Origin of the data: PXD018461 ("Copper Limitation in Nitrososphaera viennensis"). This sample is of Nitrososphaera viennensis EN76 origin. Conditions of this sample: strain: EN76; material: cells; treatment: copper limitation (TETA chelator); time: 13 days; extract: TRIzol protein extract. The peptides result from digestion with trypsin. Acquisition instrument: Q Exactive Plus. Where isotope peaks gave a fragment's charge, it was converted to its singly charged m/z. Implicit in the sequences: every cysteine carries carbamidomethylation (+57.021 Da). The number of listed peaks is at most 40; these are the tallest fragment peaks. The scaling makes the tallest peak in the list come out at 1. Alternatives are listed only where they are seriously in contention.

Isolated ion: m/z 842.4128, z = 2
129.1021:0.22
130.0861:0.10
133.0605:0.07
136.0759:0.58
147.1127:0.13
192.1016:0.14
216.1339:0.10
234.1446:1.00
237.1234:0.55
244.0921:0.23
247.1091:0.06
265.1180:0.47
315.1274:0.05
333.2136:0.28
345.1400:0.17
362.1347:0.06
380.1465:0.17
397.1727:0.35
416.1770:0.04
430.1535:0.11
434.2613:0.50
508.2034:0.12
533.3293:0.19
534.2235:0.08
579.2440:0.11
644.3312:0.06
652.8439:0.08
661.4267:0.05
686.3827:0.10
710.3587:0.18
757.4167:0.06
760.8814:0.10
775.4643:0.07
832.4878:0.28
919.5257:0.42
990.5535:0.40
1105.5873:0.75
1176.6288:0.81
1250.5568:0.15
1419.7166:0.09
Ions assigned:
234.1446  y2
1176.6288  y12
1105.5873  y11
136.0759  imm Y
237.1234  a2
434.2613  y4
265.1180  b2
919.5257  y9
990.5535  y10
333.2136  y3
832.4878  y8
244.0921  DQ internal
129.1021  y1-H2O
533.3293  y5
710.3587  y14++
345.1400  TDQ internal
380.1465  b3
1250.5568  b12
147.1127  y1
508.2034  b4
579.2440  b5
430.1535  DQAD internal
760.8814  y15++
130.0861  y1-NH3
216.1339  y2-H2O
1419.7166  y14
652.8439  y13++
775.4643  y7
247.1091  b2-H2O
644.3312  y13-NH3++
362.1347  b3-H2O
315.1274  DQA internal
661.4267  y6
416.1770  TDQA internal
Candidates, best first:
1. YTDQADASGNKVTVSK, secure
Mass error: -0.1 ppm; Cleavages seen: 15 of 15; Source protein: Uncharacterized protein (NVIE_016740, A0A060HS03); Location: 942-957; Order not shown by the fragments: none